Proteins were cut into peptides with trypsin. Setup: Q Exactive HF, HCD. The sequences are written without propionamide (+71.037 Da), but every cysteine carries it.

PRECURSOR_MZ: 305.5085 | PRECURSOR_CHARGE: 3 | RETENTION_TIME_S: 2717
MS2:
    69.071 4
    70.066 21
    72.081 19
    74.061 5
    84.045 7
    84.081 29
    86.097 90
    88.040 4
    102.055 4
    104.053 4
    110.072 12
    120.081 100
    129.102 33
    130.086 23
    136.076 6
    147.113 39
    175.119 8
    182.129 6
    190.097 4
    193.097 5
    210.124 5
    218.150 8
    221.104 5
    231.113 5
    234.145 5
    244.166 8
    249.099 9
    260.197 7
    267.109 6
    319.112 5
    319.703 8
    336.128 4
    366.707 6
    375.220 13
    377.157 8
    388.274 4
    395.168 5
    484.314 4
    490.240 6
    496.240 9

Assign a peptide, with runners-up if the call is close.
#1 FEHQLIK (95%)

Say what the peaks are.
74.061: y1++ | 84.045: immonium E-H2O | 84.081: immonium K-NH3 | 86.097: immonium L/I | 102.055: immonium E | 110.072: immonium H | 120.081: immonium F | 129.102: y1-H2O | 130.086: y1-NH3 | 147.113: y1 | 249.099: int(EH-H2O) | 260.197: y2 | 267.109: int(EH) | 319.703: y5++ | 375.220: y6-H2O++ | 377.157: int(EHQ-H2O) | 395.168: int(EHQ) | 484.314: y4-NH3

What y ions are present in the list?
y1, y2 and y5.

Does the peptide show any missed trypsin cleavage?
Missed cleavages: none.